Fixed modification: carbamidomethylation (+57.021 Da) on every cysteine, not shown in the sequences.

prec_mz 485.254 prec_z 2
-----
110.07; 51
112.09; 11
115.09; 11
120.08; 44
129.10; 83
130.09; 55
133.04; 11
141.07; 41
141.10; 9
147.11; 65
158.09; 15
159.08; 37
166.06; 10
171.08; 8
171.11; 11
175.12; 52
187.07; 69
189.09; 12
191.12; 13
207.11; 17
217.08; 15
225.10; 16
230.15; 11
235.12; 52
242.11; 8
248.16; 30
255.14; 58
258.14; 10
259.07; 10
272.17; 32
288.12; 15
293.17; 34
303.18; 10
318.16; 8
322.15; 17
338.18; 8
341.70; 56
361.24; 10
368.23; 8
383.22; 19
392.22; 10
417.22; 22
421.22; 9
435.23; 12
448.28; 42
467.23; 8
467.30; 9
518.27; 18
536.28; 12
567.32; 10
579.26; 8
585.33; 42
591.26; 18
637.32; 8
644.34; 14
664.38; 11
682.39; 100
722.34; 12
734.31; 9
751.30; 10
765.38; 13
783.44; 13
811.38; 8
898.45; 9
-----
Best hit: ADTPHSITK
Certainty: 0.99
Modifications: none | Calculated mass: 968.4927 Da | Explained intensity: 63% | Backbone bonds with an ion: 8 of 8 | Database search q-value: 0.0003
Identified fragments: 110.07 is immonium H, 129.10 is y1-18, 130.09 is y1-17, 147.11 is y1, 159.08 is a2, 187.07 is b2, 189.09 is DT-28 internal, 217.08 is DT internal, 225.10 is HS internal, 230.15 is y2-18, 235.12 is PH internal, 248.16 is y2, 288.12 is b3, 293.17 is y5(2+), 322.15 is PHS internal, 338.18 is HSI internal, 341.70 is y6(2+), 361.24 is y3, 383.22 is y7-18(2+), 392.22 is y7(2+), 435.23 is PHSI internal, 448.28 is y4, 536.28 is PHSIT internal, 567.32 is y5-18, 585.33 is y5, 591.26 is b6-18, 664.38 is y6-18, 682.39 is y6, 783.44 is y7, 898.45 is y8

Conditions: The origin of the sample is Bacillus amyloliquefaciens. Sample conditions: strain: Ba168 (CGMCC 6462); material: culture supernatant proteins; medium: inorganic nitrogen medium (glucose, ammonium sulfate); time: 72 h; extract: ammonium sulfate precipitate, tryptic digest. Proteins were digested with trypsin. For these measurements the instrument was Q Exactive.